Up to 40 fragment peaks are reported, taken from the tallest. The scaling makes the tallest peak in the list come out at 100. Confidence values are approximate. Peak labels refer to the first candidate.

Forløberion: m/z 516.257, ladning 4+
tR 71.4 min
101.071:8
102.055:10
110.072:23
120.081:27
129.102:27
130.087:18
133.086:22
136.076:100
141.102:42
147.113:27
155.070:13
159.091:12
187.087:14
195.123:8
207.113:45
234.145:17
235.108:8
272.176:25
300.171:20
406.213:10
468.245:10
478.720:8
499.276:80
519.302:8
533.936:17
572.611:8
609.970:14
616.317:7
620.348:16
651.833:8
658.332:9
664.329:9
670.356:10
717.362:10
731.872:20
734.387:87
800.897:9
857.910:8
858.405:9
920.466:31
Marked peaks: 101.071 -> Q immonium, 102.055 -> E immonium, 110.072 -> H immonium, 120.081 -> F immonium, 129.102 -> y1-H2O, 130.087 -> y1-NH3, 136.076 -> Y immonium, 147.113 -> y1, 207.113 -> a2, 234.145 -> y2, 235.108 -> b2, 468.245 -> y4, 533.936 -> y13^3, 609.970 -> y15^3, 651.833 -> b11^2, 658.332 -> y11^2, 664.329 -> y16^3, 731.872 -> y12^2, 857.910 -> y14^2, 858.405 -> y14^2 M+1
Likeliest peptide: AYLDHFSRALQYEYASK
Confidence: 99%
Modifications: none | Molecular formula: C95H136N24O28 | Theoretical neutral mass: 2060.9956 Da | Bonds covered: 10 of 16 | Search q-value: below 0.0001 | Source protein: Inactive hydroxysteroid dehydrogenase-like protein 1 (Hsdl1, Q8BTX9) | Protein's organism: Mus musculus | Order not fixed by the main ion series: S7-Q11, Y12-E13, Y14-A15

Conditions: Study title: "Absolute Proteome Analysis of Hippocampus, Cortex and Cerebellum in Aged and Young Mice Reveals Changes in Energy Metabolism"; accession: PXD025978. The analysed material came from Mus musculus. enzyme=trypsin. The measurements used Q Exactive HF as the mass spectrometer and HCD for fragmentation.